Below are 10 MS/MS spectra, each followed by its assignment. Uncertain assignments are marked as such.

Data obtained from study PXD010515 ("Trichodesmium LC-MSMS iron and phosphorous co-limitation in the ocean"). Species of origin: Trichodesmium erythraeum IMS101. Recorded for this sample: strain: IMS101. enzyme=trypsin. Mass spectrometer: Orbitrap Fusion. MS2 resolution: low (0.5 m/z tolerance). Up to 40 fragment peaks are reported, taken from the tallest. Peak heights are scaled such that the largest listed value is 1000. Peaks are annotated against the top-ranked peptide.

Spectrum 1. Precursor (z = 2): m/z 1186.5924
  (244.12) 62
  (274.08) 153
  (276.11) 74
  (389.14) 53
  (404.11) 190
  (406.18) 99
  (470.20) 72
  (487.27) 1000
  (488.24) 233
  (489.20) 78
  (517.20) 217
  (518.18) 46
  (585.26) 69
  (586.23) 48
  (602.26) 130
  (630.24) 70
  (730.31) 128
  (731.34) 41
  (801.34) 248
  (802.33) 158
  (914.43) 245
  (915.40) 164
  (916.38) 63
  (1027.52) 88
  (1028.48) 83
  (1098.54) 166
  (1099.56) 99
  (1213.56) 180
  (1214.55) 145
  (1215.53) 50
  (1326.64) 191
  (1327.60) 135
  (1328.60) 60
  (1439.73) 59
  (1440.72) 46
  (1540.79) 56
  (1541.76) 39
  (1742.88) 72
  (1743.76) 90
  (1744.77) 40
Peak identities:
mz,ion
244.12,y2-H2O
274.08,b2
389.14,b3
470.20,y4-NH3
487.27,y4
488.24,y4 iso1
517.20,b4
518.18,b4 iso1
585.26,y5-NH3
602.26,y5
630.24,b5
730.31,y6
731.34,y6 iso1
801.34,y7
802.33,y7 iso1
914.43,y8
1027.52,y9
1098.54,y10
1099.56,y10 iso1
1213.56,y11
1214.55,y11 iso1
1326.64,y12
1439.73,y13
1540.79,y14
1541.76,y14 iso1
Call: IC[Carbamidomethyl]DQISDTIIDAILAQDPQSR
Confidence: 99%

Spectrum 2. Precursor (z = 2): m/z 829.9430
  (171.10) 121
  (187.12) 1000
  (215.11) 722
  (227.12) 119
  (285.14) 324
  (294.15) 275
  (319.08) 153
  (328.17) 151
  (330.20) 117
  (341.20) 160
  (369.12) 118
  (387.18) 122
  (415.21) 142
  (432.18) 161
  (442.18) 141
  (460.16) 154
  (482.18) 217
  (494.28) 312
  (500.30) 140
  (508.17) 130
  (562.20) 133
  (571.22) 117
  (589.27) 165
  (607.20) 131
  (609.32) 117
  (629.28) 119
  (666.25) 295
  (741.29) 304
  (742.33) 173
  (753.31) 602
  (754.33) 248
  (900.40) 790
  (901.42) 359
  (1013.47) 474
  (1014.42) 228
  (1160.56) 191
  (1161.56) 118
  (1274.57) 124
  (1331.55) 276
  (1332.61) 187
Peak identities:
mz,ion
187.12,a2
215.11,b2
294.15,y2
328.17,b3
482.18,b5-NH3
494.28,y4
609.32,y5
629.28,b6-NH3
666.25,y6
741.29,b7-H2O
753.31,y7
754.33,y7 iso1
900.40,y8
901.42,y8 iso1
1013.47,y9
1014.42,y9 iso1
1160.56,y10
1161.56,y10 iso1
1274.57,y11
1331.55,y12
1332.61,y12 iso1
Call: TLLGNFLFSGDTVFK
Confidence: 99%

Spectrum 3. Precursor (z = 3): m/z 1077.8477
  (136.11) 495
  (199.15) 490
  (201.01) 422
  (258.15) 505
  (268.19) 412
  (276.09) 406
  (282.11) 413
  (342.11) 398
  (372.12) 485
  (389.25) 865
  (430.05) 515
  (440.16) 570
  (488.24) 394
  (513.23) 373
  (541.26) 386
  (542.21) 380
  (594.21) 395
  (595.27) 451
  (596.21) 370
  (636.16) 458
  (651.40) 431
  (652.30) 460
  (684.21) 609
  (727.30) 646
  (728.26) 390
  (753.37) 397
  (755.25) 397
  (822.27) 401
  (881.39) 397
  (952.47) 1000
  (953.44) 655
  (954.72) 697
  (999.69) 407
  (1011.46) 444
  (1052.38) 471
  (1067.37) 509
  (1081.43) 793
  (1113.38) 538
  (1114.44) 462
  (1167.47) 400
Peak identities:
mz,ion
136.11,immonium Y
258.15,a3
389.25,y3
488.24,y4
651.40,y5
881.39,y7
952.47,y8
953.44,y8 iso1
1081.43,y9
Call: ATIPTTSPTVNAEDIETYM[Oxidation]VEAETYVNQK
Confidence: 60%

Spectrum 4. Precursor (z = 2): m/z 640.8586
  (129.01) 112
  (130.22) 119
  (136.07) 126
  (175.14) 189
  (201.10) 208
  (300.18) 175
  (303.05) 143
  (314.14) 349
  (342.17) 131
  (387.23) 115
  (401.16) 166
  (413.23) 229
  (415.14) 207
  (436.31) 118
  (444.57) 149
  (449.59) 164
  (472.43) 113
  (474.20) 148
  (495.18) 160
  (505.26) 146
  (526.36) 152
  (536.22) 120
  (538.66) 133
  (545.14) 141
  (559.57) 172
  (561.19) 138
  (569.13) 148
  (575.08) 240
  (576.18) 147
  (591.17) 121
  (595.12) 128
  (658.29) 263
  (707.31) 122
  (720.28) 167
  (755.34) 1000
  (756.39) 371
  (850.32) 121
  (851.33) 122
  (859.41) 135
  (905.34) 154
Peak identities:
mz,ion
129.01,y1-H2O
314.14,b3
413.23,b4
526.36,b5
561.19,y5
658.29,y6
720.28,b7
755.34,y7
756.39,y7 iso1
Call: IAEVIPPPESTK
Confidence: 90%

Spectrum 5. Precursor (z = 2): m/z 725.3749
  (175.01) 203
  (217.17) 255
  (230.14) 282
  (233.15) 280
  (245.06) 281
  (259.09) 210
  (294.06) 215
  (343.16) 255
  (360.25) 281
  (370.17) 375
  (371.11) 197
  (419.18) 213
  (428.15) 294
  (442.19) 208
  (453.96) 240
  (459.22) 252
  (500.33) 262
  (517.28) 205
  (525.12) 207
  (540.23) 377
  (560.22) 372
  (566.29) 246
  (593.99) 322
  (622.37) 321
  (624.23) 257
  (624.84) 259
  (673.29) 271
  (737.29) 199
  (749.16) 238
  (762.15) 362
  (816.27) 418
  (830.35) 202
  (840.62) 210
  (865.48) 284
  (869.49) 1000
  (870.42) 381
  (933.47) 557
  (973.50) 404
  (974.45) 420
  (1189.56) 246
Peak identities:
mz,ion
217.17,a2
245.06,b2
294.06,y2
360.25,y6-H2O++
419.18,y7++
500.33,b5-NH3
517.28,b5
624.23,y5
737.29,y6
933.47,y8
Call: FPGSQPVLTTQM[Oxidation]K
Confidence: 99%

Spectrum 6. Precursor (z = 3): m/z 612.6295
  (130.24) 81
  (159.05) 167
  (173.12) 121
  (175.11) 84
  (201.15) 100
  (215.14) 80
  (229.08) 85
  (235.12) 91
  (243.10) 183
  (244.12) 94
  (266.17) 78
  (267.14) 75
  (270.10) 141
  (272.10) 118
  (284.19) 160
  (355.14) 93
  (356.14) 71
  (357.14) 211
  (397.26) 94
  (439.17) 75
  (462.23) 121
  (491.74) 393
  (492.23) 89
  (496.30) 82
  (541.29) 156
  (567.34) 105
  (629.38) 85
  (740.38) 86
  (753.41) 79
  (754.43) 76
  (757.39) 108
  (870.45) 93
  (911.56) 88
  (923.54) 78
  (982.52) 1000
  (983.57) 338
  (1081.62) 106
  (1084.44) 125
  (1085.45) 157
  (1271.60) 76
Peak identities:
mz,ion
159.05,immonium W
266.17,y2-H2O
272.10,b3
284.19,y2
397.26,y3
496.30,y4
567.34,y5
753.41,y6
1084.44,y9
Call: VGDFFWSEDWAVIHK
Confidence: 99%

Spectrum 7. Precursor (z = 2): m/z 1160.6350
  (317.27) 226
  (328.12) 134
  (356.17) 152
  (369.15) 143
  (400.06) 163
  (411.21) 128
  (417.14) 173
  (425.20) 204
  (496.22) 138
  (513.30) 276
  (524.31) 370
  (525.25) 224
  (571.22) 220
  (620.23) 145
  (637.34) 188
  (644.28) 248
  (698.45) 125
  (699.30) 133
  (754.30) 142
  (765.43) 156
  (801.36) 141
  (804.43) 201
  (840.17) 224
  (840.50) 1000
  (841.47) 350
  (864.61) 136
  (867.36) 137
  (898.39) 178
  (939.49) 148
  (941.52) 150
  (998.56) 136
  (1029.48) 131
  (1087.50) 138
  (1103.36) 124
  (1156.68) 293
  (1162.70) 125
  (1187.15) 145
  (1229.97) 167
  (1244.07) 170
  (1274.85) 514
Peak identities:
mz,ion
317.27,y3
400.06,b4
496.22,b5-NH3
513.30,b5
644.28,y6
840.50,y8
841.47,y8 iso1
939.49,y9
998.56,a10
Call: EAAQITANLNNQLVPVNNVLGK
Confidence: 90%

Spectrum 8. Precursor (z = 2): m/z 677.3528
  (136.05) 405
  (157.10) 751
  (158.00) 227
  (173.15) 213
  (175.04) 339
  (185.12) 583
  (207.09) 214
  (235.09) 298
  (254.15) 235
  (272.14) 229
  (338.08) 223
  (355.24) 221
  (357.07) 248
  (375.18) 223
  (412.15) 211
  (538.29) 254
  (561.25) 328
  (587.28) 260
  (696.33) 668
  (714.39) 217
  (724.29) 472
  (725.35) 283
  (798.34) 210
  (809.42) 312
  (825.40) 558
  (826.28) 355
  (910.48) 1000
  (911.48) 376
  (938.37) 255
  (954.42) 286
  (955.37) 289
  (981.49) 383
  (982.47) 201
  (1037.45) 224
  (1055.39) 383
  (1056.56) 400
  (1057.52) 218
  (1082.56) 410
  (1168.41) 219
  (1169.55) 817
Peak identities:
mz,ion
136.05,immonium Y
157.10,a2
175.04,y1
185.12,b2
254.15,b3-H2O
272.14,b3
355.24,b4-H2O
696.33,y6
809.42,y7
910.48,y8
911.48,y8 iso1
981.49,y9
982.47,y9 iso1
1082.56,y10
1169.55,y11
Call: SPSTATISSYIAR
Confidence: 99%

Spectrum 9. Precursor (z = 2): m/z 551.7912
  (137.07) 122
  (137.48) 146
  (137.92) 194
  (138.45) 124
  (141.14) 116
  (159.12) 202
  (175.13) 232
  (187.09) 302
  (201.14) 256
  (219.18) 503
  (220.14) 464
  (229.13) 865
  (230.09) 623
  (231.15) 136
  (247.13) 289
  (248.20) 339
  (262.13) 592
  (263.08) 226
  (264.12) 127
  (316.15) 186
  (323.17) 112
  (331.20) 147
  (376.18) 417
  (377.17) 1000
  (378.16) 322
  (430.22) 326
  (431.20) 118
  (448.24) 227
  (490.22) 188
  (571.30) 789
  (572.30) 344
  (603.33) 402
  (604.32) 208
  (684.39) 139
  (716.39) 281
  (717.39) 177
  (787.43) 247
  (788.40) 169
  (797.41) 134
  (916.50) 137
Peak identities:
mz,ion
159.12,a2
175.13,y1
187.09,b2
262.13,y2
316.15,b3
377.17,y3
378.16,y3 iso1
490.22,y4
603.33,y5
604.32,y5 iso1
716.39,y6
787.43,y7
916.50,y8
Call: GEEALLLDSR
Confidence: 99%

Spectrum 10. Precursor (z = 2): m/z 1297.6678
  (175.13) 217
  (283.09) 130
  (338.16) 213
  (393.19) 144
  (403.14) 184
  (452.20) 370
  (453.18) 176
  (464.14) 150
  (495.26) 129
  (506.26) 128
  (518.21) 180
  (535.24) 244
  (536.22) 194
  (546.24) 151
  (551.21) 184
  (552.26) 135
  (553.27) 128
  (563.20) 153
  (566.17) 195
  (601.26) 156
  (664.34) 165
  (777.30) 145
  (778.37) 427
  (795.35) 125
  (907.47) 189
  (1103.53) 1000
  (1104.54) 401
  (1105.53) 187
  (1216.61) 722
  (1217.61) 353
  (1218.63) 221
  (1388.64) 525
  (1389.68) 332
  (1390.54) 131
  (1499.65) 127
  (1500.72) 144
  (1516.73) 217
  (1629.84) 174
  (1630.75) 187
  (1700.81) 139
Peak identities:
mz,ion
175.13,y1
338.16,y2
452.20,y3
535.24,a5
546.24,b5-NH3
551.21,y4
563.20,b5
664.34,y5
778.37,y6
795.35,a7
907.47,y7
1103.53,y9
1104.54,y9 iso1
1216.61,y10
1217.61,y10 iso1
1388.64,y12
1389.68,y12 iso1
1499.65,y13-NH3
1500.72,y13-NH3 iso1
1516.73,y13
1629.84,y14
1630.75,y14 iso1
1700.81,y15
Call: VATQYLM[Oxidation]AAIQGDLPVENLVNYR
Confidence: 99%